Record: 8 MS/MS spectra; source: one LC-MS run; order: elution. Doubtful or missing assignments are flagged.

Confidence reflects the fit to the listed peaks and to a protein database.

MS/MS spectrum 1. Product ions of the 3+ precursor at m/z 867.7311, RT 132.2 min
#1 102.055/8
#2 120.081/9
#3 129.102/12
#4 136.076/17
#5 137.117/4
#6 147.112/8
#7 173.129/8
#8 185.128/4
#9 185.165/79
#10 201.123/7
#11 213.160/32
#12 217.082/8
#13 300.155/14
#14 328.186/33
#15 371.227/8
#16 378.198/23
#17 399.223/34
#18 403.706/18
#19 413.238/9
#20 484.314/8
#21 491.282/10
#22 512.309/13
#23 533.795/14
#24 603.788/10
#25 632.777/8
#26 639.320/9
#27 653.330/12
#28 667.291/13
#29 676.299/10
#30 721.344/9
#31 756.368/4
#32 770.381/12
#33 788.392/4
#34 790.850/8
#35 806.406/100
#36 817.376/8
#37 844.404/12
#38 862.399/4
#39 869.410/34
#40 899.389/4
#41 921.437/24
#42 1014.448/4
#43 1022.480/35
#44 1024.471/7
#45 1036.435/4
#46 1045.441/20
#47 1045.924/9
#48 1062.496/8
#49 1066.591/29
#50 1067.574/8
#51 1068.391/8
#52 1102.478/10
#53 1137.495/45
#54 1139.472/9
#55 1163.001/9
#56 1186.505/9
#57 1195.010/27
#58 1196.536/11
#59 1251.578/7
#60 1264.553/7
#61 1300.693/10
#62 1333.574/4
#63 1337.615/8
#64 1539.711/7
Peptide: LVDAIC[Carbamidomethyl]DKM[Oxidation]SDSLDTDPSMLGSSK
How sure: 99%
Peak assignments: {"806.406": "y8+", "185.165": "a2+", "1137.495": "y11+", "1022.480": "y10+", "399.223": "b4+", "328.186": "b3+", "213.160": "b2+", "1195.010": "y22++", "921.437": "y9+", "378.198": "y4+", "1045.441": "y19++", "403.706": "y8++", "300.155": "int DAI", "667.291": "b12-H2O++", "512.309": "b5+", "129.102": "y1-H2O+", "676.299": "b12++", "491.282": "y5+", "1186.505": "y22-NH3++", "217.082": "int DT", "484.314": "a5+", "1337.615": "y13+", "632.777": "b11++", "147.112": "y1+", "173.129": "int SL-CO", "371.227": "a4+", "1062.496": "b9+", "1264.553": "b11+", "201.123": "int SL", "185.128": "int AI", "899.389": "y17-NH3++", "1036.435": "y19-H2O++", "788.392": "y8-H2O+", "1333.574": "b12-H2O+"}

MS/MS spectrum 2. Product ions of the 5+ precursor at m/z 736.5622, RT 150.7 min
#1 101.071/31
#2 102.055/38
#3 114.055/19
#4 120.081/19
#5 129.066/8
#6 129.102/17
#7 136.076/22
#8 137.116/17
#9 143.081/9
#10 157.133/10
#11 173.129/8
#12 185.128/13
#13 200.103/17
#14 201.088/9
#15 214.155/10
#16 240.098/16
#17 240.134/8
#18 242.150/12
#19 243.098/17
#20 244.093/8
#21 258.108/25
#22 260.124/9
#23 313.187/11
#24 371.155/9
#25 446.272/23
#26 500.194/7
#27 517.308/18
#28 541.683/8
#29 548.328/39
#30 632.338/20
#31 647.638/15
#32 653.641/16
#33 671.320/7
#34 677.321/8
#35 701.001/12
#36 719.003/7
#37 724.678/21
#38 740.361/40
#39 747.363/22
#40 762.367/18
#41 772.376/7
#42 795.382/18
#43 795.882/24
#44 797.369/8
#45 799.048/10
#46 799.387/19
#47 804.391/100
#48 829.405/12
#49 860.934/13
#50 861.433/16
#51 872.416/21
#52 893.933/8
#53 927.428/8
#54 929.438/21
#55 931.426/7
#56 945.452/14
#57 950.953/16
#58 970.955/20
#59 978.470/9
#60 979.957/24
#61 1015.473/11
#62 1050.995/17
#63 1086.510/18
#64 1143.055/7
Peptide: EKLQEEMLQREEAENTLQSFRQDVDN[Deamidated]ASLAR
How sure: 90%
Peak assignments: {"804.391": "y14++", "740.361": "y13++", "102.055": "a1+", "101.071": "Imm-Q", "258.108": "int QE", "979.957": "b16++", "795.882": "y14-NH3++", "446.272": "y4+", "747.363": "y7+", "929.438": "b15++", "872.416": "b14++", "970.955": "b16-H2O++", "632.338": "y6+", "120.081": "Imm-F", "799.387": "b13-NH3++", "517.308": "y5+", "795.382": "y14-H2O++", "861.433": "y15++ isotope", "653.641": "b16+++", "240.098": "int QE-H2O", "185.128": "int LA", "860.934": "y15++", "242.150": "int LQ", "829.405": "y8-NH3+", "214.155": "int LQ-CO", "157.133": "int LA-CO", "201.088": "int EA", "240.134": "b2-H2O+", "244.093": "int EN", "772.376": "b12++"}

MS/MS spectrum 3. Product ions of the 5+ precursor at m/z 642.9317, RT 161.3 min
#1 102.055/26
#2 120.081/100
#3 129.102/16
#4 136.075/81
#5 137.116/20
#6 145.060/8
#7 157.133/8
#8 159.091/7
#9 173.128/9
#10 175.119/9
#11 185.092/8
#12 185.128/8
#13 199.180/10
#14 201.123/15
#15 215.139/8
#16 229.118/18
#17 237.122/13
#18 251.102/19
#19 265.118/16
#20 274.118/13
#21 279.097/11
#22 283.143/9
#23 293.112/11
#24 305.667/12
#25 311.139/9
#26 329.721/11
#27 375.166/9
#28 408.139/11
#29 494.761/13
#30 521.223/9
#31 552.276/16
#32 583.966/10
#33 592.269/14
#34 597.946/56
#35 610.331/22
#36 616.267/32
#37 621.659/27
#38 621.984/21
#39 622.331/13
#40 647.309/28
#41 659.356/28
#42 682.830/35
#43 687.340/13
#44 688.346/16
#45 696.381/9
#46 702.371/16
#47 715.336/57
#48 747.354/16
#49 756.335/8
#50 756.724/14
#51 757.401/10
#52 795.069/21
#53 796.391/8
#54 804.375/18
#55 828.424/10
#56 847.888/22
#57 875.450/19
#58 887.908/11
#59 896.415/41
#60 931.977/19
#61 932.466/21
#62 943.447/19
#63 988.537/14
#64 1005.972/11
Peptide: RAEDGSVIDYELIDQDARDLYDAGVKRK
How sure: 90%
Peak assignments: {"136.075": "Imm-Y", "715.336": "b7+", "616.267": "b6+", "659.356": "y17+++", "621.659": "y16+++", "102.055": "Imm-E", "795.069": "y20+++", "943.447": "b9+", "931.977": "y16++", "875.450": "y15++", "702.371": "y18+++", "129.102": "y1-H2O+", "265.118": "b5++", "988.537": "y17++", "756.724": "y19+++", "687.340": "a7+", "329.721": "y6++", "408.139": "int DYE", "583.966": "y15+++", "828.424": "b8+", "696.381": "y12++", "521.223": "int IDYE"}

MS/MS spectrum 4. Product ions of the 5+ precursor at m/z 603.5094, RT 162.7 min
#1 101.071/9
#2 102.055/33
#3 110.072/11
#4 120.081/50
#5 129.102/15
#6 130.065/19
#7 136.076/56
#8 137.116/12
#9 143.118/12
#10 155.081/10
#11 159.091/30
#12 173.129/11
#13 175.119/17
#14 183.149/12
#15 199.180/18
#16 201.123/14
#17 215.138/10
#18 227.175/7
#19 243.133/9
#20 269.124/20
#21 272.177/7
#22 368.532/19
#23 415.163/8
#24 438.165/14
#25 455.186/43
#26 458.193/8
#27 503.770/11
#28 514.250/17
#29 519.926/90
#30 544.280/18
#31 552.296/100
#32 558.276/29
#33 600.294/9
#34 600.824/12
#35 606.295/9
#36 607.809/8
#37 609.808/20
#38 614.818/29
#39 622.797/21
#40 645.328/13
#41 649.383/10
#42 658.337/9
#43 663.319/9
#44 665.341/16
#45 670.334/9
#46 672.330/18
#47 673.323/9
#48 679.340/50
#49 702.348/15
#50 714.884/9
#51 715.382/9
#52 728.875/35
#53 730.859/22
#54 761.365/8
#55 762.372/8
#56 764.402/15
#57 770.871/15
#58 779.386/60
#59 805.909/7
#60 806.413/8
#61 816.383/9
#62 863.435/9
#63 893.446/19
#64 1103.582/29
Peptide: ARDDTKEWLIEVPGNADPLEDQFAKR
How sure: 99%
Peak assignments: {"552.296": "y9++", "519.926": "y14+++", "779.386": "y14++", "120.081": "Imm-F", "679.340": "b11++", "455.186": "int PGNAD", "728.875": "b12++", "102.055": "Imm-E", "159.091": "Imm-W", "558.276": "b9++", "1103.582": "y9+", "614.818": "b10++", "730.859": "y13++", "609.808": "y10++", "269.124": "int PGN", "893.446": "y7+", "368.532": "y9+++", "199.180": "int LI-CO", "175.119": "y1+", "702.348": "y12++", "770.871": "y14-NH3++", "764.402": "y6+", "645.328": "y11++", "503.770": "y8++", "215.138": "int IE-CO", "649.383": "y5+", "155.081": "int PG", "243.133": "int IE", "816.383": "b7+", "101.071": "Imm-Q", "670.334": "b11-H2O++", "806.413": "b14++ isotope", "227.175": "int LI", "805.909": "b14++"}

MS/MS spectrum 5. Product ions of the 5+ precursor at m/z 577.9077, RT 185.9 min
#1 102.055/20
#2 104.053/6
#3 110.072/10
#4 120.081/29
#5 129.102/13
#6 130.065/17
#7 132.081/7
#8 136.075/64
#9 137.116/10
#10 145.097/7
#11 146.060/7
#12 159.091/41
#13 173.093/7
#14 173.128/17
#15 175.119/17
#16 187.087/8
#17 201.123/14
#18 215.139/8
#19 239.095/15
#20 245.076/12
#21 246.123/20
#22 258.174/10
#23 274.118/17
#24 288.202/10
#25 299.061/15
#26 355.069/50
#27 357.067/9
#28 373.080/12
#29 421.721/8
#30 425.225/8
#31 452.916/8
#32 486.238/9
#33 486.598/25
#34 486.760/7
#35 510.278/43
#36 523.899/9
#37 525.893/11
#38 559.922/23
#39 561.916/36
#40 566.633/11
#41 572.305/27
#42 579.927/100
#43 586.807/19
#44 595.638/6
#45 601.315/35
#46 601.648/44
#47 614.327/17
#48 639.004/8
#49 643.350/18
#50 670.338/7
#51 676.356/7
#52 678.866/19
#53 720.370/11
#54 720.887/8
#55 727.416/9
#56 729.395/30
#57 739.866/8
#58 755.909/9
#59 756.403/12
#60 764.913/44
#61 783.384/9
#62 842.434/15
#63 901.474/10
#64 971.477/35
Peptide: SLRQQ[Deamidated]LDELSWATALAEGERDALRR
How sure: 50%
Competing matches: SLRQ[Deamidated]QLDELSWATALAEGERDALRR - 50%
Peak assignments under the best match: {"764.913": "y14++", "601.648": "y16+++ isotope", "510.278": "y14+++", "159.091": "Imm-W", "601.315": "y16+++", "971.477": "b8+", "729.395": "y13++", "572.305": "y15+++", "486.598": "y13+++", "246.123": "int SW-CO", "102.055": "Imm-E", "586.807": "y10++", "678.866": "y12++", "643.350": "y11++", "614.327": "b5+", "274.118": "int SW", "175.119": "y1+", "173.128": "a2+", "842.434": "b7+", "201.123": "b2+", "245.076": "int DE", "756.403": "y14-NH3++", "720.370": "y19+++", "258.174": "y4++", "901.474": "y16++", "727.416": "b6+", "486.238": "b8++", "755.909": "y14-H2O++", "720.887": "y13-NH3++", "639.004": "y17+++", "452.916": "y12+++", "421.721": "b7++", "173.093": "int AT", "145.097": "int AT-CO", "670.338": "b11-H2O++"}

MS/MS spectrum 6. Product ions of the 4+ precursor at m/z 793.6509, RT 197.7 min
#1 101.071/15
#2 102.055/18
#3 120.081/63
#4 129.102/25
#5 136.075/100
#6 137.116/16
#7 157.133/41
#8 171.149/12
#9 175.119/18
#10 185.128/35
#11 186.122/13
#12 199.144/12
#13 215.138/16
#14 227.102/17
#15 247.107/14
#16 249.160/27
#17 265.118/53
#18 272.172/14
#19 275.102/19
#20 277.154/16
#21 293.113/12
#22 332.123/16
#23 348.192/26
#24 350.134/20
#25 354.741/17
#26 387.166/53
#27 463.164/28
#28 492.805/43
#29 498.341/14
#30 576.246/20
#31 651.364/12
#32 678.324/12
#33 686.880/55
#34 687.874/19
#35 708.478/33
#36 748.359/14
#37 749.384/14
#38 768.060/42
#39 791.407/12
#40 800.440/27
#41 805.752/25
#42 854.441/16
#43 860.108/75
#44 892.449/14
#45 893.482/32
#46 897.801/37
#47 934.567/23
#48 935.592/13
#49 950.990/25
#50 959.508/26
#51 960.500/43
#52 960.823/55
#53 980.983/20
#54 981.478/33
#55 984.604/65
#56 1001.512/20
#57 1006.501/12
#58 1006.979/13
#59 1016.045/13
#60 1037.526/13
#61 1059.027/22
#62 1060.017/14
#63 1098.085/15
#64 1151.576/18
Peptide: EYGMIYLGKDTN[Deamidated]GENIAESLVAEGLATRR
How sure: 99%
Peak assignments: {"136.075": "Imm-Y", "860.108": "y24+++", "686.880": "y13++", "265.118": "a2+", "768.060": "y22+++", "157.133": "int IA-CO", "897.801": "y25+++", "185.128": "int IA", "893.482": "y17++", "463.164": "b4-H2O+", "800.440": "y15++", "249.160": "int IY-CO", "950.990": "y18++", "805.752": "y23+++", "1059.027": "y20++", "350.134": "b3+", "1001.512": "y19++", "576.246": "b5-H2O+", "275.102": "b2-H2O+", "175.119": "y1+", "102.055": "a1+", "1151.576": "y22++", "277.154": "int IY", "332.123": "b3-H2O+", "186.122": "int GK", "293.113": "b2+", "651.364": "y12++"}

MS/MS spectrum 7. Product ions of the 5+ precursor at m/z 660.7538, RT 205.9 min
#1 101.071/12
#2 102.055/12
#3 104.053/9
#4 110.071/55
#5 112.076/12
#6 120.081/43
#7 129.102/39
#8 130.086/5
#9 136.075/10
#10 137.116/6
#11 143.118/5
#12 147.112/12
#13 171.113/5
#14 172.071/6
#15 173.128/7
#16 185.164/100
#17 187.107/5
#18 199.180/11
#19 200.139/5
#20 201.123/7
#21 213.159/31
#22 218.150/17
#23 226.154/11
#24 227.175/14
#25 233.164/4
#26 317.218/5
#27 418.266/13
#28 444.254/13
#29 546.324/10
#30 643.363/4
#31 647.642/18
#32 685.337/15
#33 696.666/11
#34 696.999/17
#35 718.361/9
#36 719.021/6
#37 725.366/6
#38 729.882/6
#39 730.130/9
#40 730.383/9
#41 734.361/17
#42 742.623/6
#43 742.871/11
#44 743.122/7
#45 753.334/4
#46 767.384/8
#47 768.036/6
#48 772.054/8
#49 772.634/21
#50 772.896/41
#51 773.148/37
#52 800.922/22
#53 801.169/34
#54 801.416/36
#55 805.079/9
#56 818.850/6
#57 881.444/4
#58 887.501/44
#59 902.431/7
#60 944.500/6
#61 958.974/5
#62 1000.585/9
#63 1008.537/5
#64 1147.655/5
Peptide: VLGNPKSDEMNVKVLDFEHFLPMLQTVAK
How sure: 90%
Peak assignments: {"185.164": "a2+", "110.071": "Imm-H", "887.501": "y8+", "120.081": "Imm-F", "129.102": "y1-H2O+", "213.159": "b2+", "218.150": "y2+", "444.254": "y8++", "418.266": "y4+", "147.112": "y1+", "101.071": "Imm-Q", "102.055": "Imm-E", "226.154": "int PK", "546.324": "y5+", "718.361": "b19+++", "1000.585": "y9+", "805.079": "b21+++", "104.053": "Imm-M", "767.384": "b20+++", "201.123": "y2-NH3+", "172.071": "int GN", "944.500": "y16++", "143.118": "int LG-CO", "130.086": "y1-NH3+", "200.139": "y2-H2O+", "171.113": "int LG", "1147.655": "y10+", "317.218": "y3+"}

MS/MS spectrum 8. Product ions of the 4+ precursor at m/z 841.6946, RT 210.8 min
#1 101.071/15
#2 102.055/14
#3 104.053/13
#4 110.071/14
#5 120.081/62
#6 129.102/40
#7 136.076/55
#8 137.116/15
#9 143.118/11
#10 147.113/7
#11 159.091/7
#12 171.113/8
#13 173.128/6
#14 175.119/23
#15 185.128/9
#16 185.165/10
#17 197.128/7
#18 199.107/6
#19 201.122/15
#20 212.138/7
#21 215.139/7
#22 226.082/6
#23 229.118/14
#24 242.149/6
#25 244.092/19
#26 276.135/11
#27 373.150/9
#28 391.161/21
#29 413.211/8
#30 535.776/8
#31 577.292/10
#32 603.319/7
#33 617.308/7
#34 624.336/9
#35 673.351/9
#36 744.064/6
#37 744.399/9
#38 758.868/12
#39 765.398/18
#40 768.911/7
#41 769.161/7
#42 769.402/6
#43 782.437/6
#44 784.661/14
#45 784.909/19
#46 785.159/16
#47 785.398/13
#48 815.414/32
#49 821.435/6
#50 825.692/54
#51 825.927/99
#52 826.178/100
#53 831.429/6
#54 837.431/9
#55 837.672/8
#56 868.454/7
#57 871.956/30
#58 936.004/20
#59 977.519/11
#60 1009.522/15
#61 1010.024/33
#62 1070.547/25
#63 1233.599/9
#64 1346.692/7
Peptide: LDLAGRDLTDYLM[Oxidation]KILTERGYSFVTTAER
How sure: 90%
Peak assignments: {"120.081": "Imm-F", "136.076": "Imm-Y", "1010.024": "y17++ isotope", "815.414": "y14++", "871.956": "y15++", "1070.547": "b10+", "175.119": "y1+", "936.004": "y16++", "784.909": "y27++++ isotope", "765.398": "y19+++", "785.159": "y27++++ 2nd isotope", "201.122": "a2+", "1009.522": "y17++", "784.661": "y27++++", "102.055": "Imm-E", "229.118": "b2+", "104.053": "Imm-M", "758.868": "y13++", "977.519": "y17-CH4SO++", "577.292": "y5+", "673.351": "y17+++", "624.336": "y16+++", "1233.599": "b11+", "837.431": "y21+++", "535.776": "b10++", "617.308": "b11++", "1346.692": "b12+", "242.149": "int LAG"}

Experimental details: organism=Homo sapiens. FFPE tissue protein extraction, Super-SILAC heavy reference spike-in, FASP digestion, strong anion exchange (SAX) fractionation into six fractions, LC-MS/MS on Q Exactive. Recorded for this sample: material: prostate tissue (FFPE radical prostatectomy); extract: whole cell protein extract, SAX fractionated; method: Super-SILAC spike-in reference, Q Exactive. Digestion was done with trypsin. The technique used to fragment the peptides was HCD.